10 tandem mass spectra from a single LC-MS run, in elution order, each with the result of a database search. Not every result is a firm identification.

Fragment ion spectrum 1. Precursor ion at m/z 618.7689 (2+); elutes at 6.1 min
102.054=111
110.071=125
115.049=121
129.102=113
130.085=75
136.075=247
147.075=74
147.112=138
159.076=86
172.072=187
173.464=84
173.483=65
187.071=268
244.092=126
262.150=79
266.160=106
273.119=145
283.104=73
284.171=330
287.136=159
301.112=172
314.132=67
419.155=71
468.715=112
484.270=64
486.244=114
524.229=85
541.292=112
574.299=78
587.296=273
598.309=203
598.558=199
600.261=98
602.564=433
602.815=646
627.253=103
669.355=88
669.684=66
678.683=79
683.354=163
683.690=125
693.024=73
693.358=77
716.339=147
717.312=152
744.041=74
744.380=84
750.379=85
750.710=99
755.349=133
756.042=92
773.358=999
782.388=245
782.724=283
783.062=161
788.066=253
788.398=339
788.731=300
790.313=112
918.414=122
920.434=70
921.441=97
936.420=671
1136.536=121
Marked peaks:
102.05 → Imm-E
110.07 → Imm-H
115.05 → b2
129.10 → y1-H2O
130.09 → y1-NH3
136.08 → Imm-Y
147.11 → y1
172.07 → b3
244.09 → GGE internal
266.16 → y2-H2O
273.12 → a4
283.10 → b4-H2O
284.17 → y2
301.11 → b4
468.72 → y7^2
486.24 → y3
524.23 → y8-H2O^2
587.30 → y4
716.34 → y5
755.35 → y6-H2O
773.36 → y6
918.41 → y7-H2O
936.42 → y7
Top candidate: GGGEYGETW(ox)HK (confidence 75%) or anything else (confidence 25%)

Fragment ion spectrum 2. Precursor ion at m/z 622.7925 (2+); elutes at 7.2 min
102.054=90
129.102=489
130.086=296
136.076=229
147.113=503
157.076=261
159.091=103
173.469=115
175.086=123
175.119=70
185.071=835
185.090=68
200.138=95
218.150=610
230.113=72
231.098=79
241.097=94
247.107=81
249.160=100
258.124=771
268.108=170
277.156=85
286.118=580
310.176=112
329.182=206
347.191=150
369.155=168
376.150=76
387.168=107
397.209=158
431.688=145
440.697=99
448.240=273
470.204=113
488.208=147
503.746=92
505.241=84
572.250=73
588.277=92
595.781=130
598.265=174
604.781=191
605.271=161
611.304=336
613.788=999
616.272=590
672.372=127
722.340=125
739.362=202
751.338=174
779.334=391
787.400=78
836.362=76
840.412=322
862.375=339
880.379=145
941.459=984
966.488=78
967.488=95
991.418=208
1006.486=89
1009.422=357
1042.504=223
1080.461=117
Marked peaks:
102.05 → Imm-E
129.10 → y1-H2O
130.09 → y1-NH3
136.08 → Imm-Y
147.11 → y1
159.09 → Imm-W
175.09 → a1
200.14 → y2-H2O
218.15 → y2
230.11 → TQ internal
231.10 → TE internal
286.12 → b2-H2O
329.18 → y3-H2O
347.19 → y3
387.17 → b3-H2O
448.24 → y4
611.30 → y5
613.79 → precursor-H2O^2
616.27 → b5-H2O
722.34 → y6-NH3
739.36 → y6
779.33 → b6-H2O
840.41 → y7
880.38 → b7-H2O
941.46 → y8
1009.42 → b8-H2O
1042.50 → y9
1080.46 → b9-H2O
Top candidate: W(ox)TTTQYTEAK (confidence 90%)
Modified residues: oxidation on W1
Calculated mass: 1243.5721 Da
Backbone bonds with an ion: 9 of 9
Residues the ladder does not order: none

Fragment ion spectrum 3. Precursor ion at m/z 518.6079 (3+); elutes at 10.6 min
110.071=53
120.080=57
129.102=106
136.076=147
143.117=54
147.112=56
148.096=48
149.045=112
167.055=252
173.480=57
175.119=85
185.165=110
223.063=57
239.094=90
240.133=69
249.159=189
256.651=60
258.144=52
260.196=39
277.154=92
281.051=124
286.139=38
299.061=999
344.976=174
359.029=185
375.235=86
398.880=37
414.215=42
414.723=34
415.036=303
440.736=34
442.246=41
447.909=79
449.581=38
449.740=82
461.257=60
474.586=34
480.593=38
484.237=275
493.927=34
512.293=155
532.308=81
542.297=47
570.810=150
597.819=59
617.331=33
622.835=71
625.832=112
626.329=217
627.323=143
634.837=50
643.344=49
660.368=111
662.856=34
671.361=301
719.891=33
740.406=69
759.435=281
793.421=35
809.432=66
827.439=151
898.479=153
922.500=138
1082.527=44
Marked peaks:
110.07 → Imm-H
175.12 → y1
256.65 → y4^2
258.14 → a3
286.14 → b3
375.24 → y3
440.74 → y8-H2O^2
449.74 → y8^2
461.26 → y11^3
512.29 → y4
570.81 → y9^2
625.83 → y10-H2O^2
626.33 → y10-NH3^2
627.32 → y5
634.84 → y10^2
719.89 → y12^2
740.41 → y6
809.43 → y7-H2O
827.44 → y7
898.48 → y8
Top candidate: N(deam)GLQK(gg)ASLDHTVR (confidence 90%)
Modified residues: deamidation on N1 and a diglycine remnant of ubiquitin on K5
Calculated mass: 1552.7958 Da
Backbone bonds with an ion: 11 of 12
Residues the ladder does not order: T11-V12

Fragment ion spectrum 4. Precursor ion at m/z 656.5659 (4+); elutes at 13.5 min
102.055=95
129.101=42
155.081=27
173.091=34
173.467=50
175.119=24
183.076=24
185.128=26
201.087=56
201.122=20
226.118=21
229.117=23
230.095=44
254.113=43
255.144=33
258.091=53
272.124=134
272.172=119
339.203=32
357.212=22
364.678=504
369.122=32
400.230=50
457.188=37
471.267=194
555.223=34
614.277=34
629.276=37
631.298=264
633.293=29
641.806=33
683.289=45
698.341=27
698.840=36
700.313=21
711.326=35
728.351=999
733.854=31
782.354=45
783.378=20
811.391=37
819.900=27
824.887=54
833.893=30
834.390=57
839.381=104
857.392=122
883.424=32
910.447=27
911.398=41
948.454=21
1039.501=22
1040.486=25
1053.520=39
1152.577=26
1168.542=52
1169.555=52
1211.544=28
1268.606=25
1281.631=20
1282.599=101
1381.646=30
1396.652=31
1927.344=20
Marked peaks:
102.06 → a1
155.08 → PG internal
173.09 → a2
175.12 → y1
183.08 → b2-H2O
185.13 → AL internal
201.09 → b2
201.12 → VE-CO internal
226.12 → QP internal
229.12 → VE internal
230.10 → PC(cam)-CO internal
254.11 → b3-H2O
255.14 → y2-NH3
258.09 → PC(cam) internal
272.12 → b3
272.17 → y2
364.68 → y6^2
400.23 → y3
457.19 → PC(cam)AQ internal
471.27 → y4
555.22 → PGPGMN(deam) internal
614.28 → b6
631.30 → y5
711.33 → y6-NH3
728.35 → y6
824.89 → b16-H2O^2
833.89 → b16^2
834.39 → b16^2 13C
839.38 → b7-NH3
857.39 → y7
883.42 → b17^2
Top candidate: EAALNDK(gg)KPGPGMN(deam)GAVEPC(cam)AQPR isolated at M+1 (confidence 80%) or EAALN(deam)DK(gg)KPGPGMNGAVEPC(cam)AQPR isolated at M+1 (confidence 10%)

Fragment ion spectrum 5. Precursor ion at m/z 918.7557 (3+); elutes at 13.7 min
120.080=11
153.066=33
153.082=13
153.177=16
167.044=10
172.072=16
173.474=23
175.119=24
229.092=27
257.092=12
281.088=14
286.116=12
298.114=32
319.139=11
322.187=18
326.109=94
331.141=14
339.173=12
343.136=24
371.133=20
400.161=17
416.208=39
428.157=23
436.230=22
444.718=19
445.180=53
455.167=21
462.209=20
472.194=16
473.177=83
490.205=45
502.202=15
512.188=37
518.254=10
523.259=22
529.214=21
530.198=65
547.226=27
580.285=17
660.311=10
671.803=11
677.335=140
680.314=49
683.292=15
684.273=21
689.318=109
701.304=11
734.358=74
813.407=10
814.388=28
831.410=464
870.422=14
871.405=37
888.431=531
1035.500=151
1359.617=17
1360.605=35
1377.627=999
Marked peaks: no ion series assigned
Top candidate: no peptide assigned

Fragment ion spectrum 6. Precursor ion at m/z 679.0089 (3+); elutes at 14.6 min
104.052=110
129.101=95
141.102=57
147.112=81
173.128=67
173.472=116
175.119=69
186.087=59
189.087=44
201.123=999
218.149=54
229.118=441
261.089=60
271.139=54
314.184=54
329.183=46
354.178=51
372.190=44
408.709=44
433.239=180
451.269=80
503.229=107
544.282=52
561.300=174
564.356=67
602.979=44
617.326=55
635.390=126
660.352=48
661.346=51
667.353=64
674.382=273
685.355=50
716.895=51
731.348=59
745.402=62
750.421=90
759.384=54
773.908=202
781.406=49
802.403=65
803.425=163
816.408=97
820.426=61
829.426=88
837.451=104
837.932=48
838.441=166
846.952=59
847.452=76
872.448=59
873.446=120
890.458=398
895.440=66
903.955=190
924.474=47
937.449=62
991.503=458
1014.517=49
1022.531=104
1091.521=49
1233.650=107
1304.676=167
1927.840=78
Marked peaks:
104.05 → Imm-M
129.10 → y1-H2O
147.11 → y1
189.09 → TS internal
201.12 → a2
218.15 → y2
229.12 → b2
261.09 → ME internal
314.18 → K(gg)A internal
329.18 → y3-NH3
354.18 → EK(gg)-H2O internal
372.19 → EK(gg) internal
433.24 → y4
503.23 → MEK(gg) internal
561.30 → y5
617.33 → y10^2
674.38 → y6
731.35 → b5
773.91 → y12^2
803.43 → y7
829.43 → y13-H2O^2
838.44 → y13^2
872.45 → y8-H2O
890.46 → y8
895.44 → y14-NH3^2
903.96 → y14^2
991.50 → y9
1233.65 → y10
1304.68 → y11
Top candidate: DLMEK(gg)AK(gg)TSEIQSQAK (confidence 85%) or anything else (confidence 15%)
Modified residues: a diglycine remnant of ubiquitin on K5 and a diglycine remnant of ubiquitin on K7
Calculated mass: 2034.0052 Da
Backbone bonds with an ion: 13 of 15
Residues the ladder does not order: D1-L2, S13-Q14

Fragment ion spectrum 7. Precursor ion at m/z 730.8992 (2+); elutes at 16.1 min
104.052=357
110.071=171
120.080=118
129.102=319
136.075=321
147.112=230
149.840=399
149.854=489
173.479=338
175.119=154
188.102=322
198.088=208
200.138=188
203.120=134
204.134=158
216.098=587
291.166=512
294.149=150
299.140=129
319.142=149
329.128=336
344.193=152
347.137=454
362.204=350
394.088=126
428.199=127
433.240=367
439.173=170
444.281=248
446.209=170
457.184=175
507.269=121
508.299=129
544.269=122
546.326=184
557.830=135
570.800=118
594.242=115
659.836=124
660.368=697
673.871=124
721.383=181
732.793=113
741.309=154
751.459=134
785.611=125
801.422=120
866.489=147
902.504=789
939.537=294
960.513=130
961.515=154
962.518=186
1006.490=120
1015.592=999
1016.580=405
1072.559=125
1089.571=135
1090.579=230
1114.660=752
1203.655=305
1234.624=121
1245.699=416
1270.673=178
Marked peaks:
104.05 → Imm-M
129.10 → y1-H2O
147.11 → y1
188.10 → a2
198.09 → b2-H2O
204.13 → y2
216.10 → b2
291.17 → y3
319.14 → a3
329.13 → b3-H2O
344.19 → y4-H2O
347.14 → b3
362.20 → y4
428.20 → b4-H2O
433.24 → y5
446.21 → b4
508.30 → y9^2
546.33 → y6
557.83 → y10^2
660.37 → y7
673.87 → y12^2
801.42 → b6
902.50 → y8
1015.59 → y9
1114.66 → y10
1245.70 → y11
Top candidate: NTMVLK(gg)NIAASGK (confidence 99%)
Modified residues: a diglycine remnant of ubiquitin on K6
Calculated mass: 1459.7817 Da
Backbone bonds with an ion: 12 of 12
Residues the ladder does not order: none

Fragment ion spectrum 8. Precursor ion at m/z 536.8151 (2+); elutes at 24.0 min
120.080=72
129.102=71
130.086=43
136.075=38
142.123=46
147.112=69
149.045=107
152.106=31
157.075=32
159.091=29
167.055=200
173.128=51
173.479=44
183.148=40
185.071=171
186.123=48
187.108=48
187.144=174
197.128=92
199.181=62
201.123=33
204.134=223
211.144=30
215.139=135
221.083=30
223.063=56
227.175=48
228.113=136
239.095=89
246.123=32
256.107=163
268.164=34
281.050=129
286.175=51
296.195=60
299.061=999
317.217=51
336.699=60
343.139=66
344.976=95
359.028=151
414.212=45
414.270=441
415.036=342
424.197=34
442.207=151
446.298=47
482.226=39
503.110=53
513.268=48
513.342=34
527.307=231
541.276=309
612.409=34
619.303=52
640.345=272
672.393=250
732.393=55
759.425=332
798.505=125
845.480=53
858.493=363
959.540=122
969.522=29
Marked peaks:
129.10 → y1-H2O
130.09 → y1-NH3
147.11 → y1
187.14 → a2
197.13 → b2-H2O
215.14 → b2
296.20 → b3-H2O
336.70 → y6^2
446.30 → y4
672.39 → y6
759.43 → y7
858.49 → y8
959.54 → y9
Top candidate: LTVSPESVLK (confidence 99%)
Modified residues: none
Calculated mass: 1071.6176 Da
Backbone bonds with an ion: 6 of 9
Residues the ladder does not order: P5-E6, S7-L9

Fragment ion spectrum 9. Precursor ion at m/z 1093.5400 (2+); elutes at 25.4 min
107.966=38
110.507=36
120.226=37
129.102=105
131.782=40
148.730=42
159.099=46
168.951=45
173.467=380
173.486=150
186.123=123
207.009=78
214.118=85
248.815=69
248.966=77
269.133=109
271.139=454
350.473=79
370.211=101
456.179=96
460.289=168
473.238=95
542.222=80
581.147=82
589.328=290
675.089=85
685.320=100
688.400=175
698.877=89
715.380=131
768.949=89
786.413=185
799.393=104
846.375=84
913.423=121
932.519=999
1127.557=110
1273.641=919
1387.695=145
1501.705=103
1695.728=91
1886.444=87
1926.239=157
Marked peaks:
129.10 → a2
186.12 → VN-CO internal
214.12 → VN internal
271.14 → b3
370.21 → b4
460.29 → y3
473.24 → PFVE internal
589.33 → y4
685.32 → PEDPFV internal
688.40 → y5
715.38 → PFVEK(gg) internal
786.41 → PFVEK(gg)A internal
799.39 → b8
913.42 → b9
932.52 → y7
1273.64 → y10
1387.70 → y11
Top candidate: GVNVDSLNNPEDPFVEK(gg)AK (confidence 98%)
Modified residues: a diglycine remnant of ubiquitin on K17
Calculated mass: 2185.0651 Da
Backbone bonds with an ion: 8 of 18
Residues the ladder does not order: G1-N3, D5-N8, P10-D12, P13-F14, K17-K19

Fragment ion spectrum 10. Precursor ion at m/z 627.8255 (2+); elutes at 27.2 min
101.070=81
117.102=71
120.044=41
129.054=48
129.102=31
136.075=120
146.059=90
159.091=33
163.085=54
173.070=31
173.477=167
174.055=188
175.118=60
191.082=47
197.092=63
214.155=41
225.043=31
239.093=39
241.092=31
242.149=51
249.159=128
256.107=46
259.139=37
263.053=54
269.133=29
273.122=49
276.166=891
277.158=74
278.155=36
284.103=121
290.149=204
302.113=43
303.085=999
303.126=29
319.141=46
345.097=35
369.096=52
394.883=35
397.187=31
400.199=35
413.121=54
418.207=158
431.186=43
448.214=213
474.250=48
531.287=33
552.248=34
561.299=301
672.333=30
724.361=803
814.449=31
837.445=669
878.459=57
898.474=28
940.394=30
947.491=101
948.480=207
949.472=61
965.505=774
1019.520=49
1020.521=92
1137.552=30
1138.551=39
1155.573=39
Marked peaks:
101.07 → Imm-Q
136.08 → Imm-Y
159.09 → Imm-W
175.12 → y1
214.16 → QL-CO internal
242.15 → QL internal
259.14 → y2-NH3
276.17 → y2
290.15 → b2
319.14 → W(kyn)Q internal
400.20 → b3-H2O
418.21 → b3
431.19 → y4-NH3
448.21 → y4
474.25 → y8-H2O^2
531.29 → b4
561.30 → y5
724.36 → y6
837.45 → y7
947.49 → y8-H2O
948.48 → y8-NH3
965.51 → y8
1138.55 → y9-NH3
1155.57 → y9
Top candidate: VW(kyn)QLYIGDTR (confidence 90%)
Modified residues: oxidation to kynurenine on W2
Calculated mass: 1253.6404 Da
Backbone bonds with an ion: 8 of 9
Residues the ladder does not order: G7-D8

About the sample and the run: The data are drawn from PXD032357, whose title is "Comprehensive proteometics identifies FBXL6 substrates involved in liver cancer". The sample originates from Mus musculus. The study asks how FBXL6 overexpression in hepatocytes drives hepatocellular carcinoma by profiling ubiquitinated proteins. Liver tissues were compared: normal liver, tumour-adjacent tissue and HCC tumours from Fbxl6 LSL;Alb-Cre and Alb-Cre mice, with two replicates per tissue group. The sample: material: liver tissue; health: tumour-adjacent tissue. The proteins underwent trypsin digestion. Acquisition details: instrument Orbitrap Fusion, fragmentation HCD.